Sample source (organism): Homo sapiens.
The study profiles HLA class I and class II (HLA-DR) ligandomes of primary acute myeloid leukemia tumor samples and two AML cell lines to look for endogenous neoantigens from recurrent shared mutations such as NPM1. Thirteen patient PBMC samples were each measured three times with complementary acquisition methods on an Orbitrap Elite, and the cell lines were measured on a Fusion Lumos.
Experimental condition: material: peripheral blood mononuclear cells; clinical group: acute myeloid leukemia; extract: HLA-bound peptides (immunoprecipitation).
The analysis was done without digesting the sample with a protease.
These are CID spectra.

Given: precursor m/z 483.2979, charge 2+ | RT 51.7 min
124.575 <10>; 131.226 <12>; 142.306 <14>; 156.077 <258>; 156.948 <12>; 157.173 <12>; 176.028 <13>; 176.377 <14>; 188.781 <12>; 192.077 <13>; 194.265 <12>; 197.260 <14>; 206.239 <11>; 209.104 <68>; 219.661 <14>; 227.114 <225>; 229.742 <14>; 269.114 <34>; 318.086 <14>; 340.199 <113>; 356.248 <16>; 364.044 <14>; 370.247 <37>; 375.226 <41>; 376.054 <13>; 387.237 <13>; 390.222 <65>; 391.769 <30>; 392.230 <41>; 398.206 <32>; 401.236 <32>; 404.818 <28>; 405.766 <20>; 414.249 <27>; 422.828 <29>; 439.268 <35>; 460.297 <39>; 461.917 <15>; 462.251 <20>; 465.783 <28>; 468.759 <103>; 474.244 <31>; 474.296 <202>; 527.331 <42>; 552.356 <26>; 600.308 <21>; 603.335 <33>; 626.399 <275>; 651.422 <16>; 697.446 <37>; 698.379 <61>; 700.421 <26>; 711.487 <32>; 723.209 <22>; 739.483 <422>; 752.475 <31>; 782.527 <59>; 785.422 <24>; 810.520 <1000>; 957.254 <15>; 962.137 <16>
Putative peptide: GRTVLVIAH
Match confidence: 99%
Could also be: none in contention
Formula: C43H76N14O11
Bond coverage: 7 of 8
Neutral mass: 964.581 Da
Residues the ladder does not order: G1-R2
Annotated peaks: 156.077 y1; 209.104 y2-H2O; 227.114 y2; 340.199 y3; 370.247 b7++; 405.766 b8++; 414.249 b4; 439.268 y4; 474.296 parent-H2O++; 527.331 b5; 552.356 y5; 626.399 b6; 651.422 y6; 711.487 a7; 739.483 b7; 752.475 y7; 782.527 a8; 810.520 b8